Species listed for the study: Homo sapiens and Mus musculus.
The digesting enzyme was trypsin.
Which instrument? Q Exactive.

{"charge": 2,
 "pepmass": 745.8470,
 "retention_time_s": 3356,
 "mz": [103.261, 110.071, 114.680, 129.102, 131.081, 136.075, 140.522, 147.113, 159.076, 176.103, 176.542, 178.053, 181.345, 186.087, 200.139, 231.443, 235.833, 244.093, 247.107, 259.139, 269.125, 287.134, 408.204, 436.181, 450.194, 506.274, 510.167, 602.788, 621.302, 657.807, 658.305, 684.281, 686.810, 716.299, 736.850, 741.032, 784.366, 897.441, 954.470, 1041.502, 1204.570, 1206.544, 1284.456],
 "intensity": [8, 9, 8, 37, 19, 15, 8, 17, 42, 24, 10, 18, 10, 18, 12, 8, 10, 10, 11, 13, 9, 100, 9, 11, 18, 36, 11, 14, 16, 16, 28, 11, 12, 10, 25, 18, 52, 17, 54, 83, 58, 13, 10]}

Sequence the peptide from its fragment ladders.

At charge 2+, a precursor m/z of 745.8470 gives a neutral mass of 1489.679 Da.

y series, C-terminal residue first, counted from water plus a proton (19.018):
y1 147.113: +128.095 = K
y? 506.274: +359.161 = a gap, left open
y? 621.302: +115.028 = D
y? 784.366: +163.064 = Y
y? 897.441: +113.075 = L/I
y? 954.470: +57.029 = G
y? 1041.502: +87.032 = S
y? 1204.570: +163.068 = Y
How far from the last y ion to MH+? 286.12 = a gap, left open

Stepping through the b ions from the N-terminus, beginning from a proton (1.007):
b2 159.076: +158.069 = a gap consistent with A + S, or G + T
b3 287.134: +128.058 = Q
b4 450.194: +163.060 = Y

These steps get as far as <gap 158.069>QYSGLYD<gap 359.161>K, leaving the gaps open. L = Leu or Ile.

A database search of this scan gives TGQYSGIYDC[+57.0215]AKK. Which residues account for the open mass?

- TG: calculated 158.069, observed 158.069
- C[+57.0215]AK: calculated 359.163, observed 359.161
The whole peptide comes to 1489.687 Da, against 1489.679 measured.

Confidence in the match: 90%
Peak annotations: 147.113 -> y(1) | 506.274 -> y(4) | 621.302 -> y(5) | 784.366 -> y(6) | 897.441 -> y(7) | 954.470 -> y(8) | 1041.502 -> y(9) | 1204.570 -> y(10) | 602.788 -> y(10)++ | 159.076 -> b(2) | 287.134 -> b(3) | 450.194 -> b(4) | 129.102 -> y(1)-H2O | 657.807 -> y(11)-H2O++ | 658.305 -> y(11)-NH3++ | 686.810 -> y(12)-NH3++ | 269.125 -> b(3)-H2O | 131.081 -> a(2) | 259.139 -> a(3) | 736.850 -> p-H2O++ | 186.087 -> internal GQ | 200.139 -> internal AK | 436.181 -> internal GQYS | 510.167 -> internal YDC[+57.0215]A | 136.075 -> immonium Y